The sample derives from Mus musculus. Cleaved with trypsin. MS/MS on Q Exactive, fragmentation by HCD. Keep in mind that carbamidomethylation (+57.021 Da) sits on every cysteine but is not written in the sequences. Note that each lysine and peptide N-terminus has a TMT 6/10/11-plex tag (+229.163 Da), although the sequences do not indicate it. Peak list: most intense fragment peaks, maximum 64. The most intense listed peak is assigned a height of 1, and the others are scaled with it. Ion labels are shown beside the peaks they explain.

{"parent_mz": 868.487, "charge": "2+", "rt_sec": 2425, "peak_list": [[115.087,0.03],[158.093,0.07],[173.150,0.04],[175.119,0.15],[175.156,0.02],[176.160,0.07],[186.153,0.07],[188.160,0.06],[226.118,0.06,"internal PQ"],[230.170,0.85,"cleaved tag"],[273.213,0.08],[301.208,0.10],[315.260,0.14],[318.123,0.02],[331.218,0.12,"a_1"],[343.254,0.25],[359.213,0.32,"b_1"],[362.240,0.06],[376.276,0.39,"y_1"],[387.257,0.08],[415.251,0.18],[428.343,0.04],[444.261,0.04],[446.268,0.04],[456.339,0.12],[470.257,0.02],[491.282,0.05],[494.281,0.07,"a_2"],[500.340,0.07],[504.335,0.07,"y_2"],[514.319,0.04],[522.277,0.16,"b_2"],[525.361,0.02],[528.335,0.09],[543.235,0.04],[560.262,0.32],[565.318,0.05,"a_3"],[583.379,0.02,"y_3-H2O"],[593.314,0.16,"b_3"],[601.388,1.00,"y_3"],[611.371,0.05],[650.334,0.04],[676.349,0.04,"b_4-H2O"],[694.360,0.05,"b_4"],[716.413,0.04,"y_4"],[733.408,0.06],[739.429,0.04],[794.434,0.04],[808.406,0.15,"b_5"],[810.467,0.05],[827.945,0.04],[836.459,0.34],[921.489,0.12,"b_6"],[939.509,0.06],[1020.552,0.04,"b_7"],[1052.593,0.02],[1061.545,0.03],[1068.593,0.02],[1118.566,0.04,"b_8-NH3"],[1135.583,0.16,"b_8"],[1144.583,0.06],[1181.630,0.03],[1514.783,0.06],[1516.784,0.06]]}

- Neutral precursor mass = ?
  A neutral mass of 1734.959 Da follows from (m/z − 1.00728) × 2.

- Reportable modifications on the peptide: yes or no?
  No reportable modification.

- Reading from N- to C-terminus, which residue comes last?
  Lysine (K).

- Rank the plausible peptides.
  EYATNLVDPQK
Estimated probability: 0.99

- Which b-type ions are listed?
  b1, b2, b3, b4, b5, b6, b7 and b8.

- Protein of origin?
  Large neutral amino acids transporter small subunit 3 (Slc43a1, Q8BSM7), residues 545 to 555.

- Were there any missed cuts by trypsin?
  Missed cleavages: none.

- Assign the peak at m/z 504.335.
  The peak at m/z 504.335 comes from y_2, that is, the last 2 residues (QK), charge 1+.